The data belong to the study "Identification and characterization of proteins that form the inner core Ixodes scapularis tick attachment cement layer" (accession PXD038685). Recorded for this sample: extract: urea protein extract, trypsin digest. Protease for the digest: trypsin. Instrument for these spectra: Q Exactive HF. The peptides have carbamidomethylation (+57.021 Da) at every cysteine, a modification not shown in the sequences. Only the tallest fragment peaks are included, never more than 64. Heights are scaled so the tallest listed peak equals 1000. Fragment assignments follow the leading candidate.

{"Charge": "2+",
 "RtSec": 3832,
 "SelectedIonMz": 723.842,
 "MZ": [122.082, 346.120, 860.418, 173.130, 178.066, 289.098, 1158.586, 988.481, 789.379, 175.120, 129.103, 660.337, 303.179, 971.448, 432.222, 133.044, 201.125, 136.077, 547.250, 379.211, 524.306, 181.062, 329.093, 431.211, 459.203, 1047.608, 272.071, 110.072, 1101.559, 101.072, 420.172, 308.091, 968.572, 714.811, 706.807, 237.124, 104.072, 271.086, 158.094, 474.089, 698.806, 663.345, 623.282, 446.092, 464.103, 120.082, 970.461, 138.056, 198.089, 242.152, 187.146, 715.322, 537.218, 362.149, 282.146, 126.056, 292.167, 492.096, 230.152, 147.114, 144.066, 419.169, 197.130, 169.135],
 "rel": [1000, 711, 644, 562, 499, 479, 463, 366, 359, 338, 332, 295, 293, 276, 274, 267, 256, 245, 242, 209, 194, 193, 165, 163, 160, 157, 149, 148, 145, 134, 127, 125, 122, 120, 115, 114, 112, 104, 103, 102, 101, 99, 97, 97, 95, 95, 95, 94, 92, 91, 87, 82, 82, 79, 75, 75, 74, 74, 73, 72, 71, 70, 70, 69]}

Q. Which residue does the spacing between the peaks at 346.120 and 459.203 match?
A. The residue mass of leucine or isoleucine (L/I) is 113.084, which matches the gap of 113.083.

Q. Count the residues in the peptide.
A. 12 residues in total.

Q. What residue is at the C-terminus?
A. Arginine, i.e. R.

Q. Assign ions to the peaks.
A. [(175.12, "y1"), (303.18, "y2"), (432.22, "y3"), (547.25, "y4"), (660.34, "y5"), (789.38, "y6"), (860.42, "y7"), (988.48, "y8"), (1101.56, "y9"), (1158.59, "y10"), (289.10, "b2"), (346.12, "b3"), (459.20, "b4"), (158.09, "y1-17"), (970.46, "y8-18"), (971.45, "y8-17"), (271.09, "b2-18"), (272.07, "b2-17"), (329.09, "b3-17"), (133.04, "a1"), (431.21, "a4"), (715.32, "precursor-17^2+"), (242.15, "int. LQ"), (101.07, "imm(Q)")]

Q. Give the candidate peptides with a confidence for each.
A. CQGLQAELDEQR
Confidence in the match: almost certain